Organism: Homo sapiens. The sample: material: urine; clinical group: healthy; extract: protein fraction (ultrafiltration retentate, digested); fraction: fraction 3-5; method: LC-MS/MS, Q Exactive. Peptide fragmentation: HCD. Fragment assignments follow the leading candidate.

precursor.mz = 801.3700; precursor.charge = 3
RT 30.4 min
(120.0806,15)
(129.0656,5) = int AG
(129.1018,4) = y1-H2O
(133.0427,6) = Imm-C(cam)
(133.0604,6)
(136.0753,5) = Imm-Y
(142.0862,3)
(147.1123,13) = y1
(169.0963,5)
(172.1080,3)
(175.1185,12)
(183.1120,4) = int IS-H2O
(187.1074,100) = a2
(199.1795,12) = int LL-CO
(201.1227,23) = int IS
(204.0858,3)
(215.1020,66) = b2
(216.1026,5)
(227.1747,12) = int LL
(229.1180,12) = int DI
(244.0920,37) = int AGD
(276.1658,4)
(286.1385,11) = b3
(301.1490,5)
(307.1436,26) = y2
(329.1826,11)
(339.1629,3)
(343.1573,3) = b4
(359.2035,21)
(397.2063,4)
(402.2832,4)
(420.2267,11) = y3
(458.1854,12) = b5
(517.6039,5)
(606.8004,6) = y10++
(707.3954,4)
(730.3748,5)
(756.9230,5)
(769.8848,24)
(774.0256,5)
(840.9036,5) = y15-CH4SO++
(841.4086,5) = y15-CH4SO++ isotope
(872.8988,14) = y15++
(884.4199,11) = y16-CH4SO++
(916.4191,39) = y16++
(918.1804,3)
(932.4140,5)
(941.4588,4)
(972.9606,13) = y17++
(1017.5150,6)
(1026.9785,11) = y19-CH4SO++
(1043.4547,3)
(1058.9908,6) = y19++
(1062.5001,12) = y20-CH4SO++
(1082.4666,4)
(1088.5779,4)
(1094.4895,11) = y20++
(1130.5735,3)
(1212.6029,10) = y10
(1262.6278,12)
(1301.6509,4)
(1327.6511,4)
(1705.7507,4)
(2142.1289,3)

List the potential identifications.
{"DVAGDISGNM[Oxidation]VDGYRDTSLLC[Carbamidomethyl]K": 0.99}

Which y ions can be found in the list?
y1, y2, y3, y10, y15, y16, y17, y19 and y20.

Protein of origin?
Discoidin, CUB and LCCL domain-containing protein 1 (DCBLD1, Q8N8Z6), residues 180 to 201.

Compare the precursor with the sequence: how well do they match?
Expected m/z 801.3703; deviation -0.3 ppm.

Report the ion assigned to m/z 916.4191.
That's y16++ at m/z 916.4191, in other words the last 16 residues (SGNMVDGYRDTSLLCK), charge 2+.